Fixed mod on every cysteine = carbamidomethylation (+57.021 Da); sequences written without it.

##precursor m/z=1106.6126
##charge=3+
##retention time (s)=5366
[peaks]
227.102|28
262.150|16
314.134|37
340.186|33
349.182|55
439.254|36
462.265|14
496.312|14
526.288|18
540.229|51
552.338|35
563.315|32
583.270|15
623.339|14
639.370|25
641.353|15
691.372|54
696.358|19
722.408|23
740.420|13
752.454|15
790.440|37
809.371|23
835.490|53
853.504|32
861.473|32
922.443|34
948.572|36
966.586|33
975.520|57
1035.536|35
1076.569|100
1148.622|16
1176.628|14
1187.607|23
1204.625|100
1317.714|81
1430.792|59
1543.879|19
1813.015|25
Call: LTLSPEIVIPEPTDPTAILLQTNAVQTLSSR, probability 0.90 / LTLSPEVIIPEPTDPTAILLQTNAVQTLSSR, probability 0.10
The peaks leave doubt about the order of one residue pair.
PTMs: none; Formula: C147H249N37O49; Calculated monoisotopic mass: 3316.8130 Da; Error: +0.9 ppm; Share of listed intensity explained: 84%; Bond coverage: 17 of 30; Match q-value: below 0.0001; Measured neutral mass: 3316.816 Da
Peaks accounted for under the best match: 1204.625: y11; 1076.569: y10; 1317.714: y12; 1430.792: y13; 975.520: y9; 349.182: y3; 691.372: y6; 835.490: b8-H2O; 540.229: internal PEPTD; 314.134: internal SPE; 790.440: y7; 948.572: b9-H2O; 439.254: internal PEIV; 552.338: internal PEIVI; 966.586: b9; 340.186: internal PEI; 853.504: b8; 563.315: y5; 861.473: y8; 227.102: internal PE; 1813.015: y17; 1187.607: y11-NH3; 1543.879: y14; 262.150: y2; 641.353: b6; 583.270: internal PTDPTA; 1176.628: y22++; 462.265: y4; 496.312: internal PTAIL; 623.339: b6-H2O

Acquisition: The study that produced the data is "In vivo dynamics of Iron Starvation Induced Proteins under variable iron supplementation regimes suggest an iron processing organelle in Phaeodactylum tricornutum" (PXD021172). The sample was sourced from Phaeodactylum tricornutum. Protease: trypsin. Instrument = Q Exactive Plus.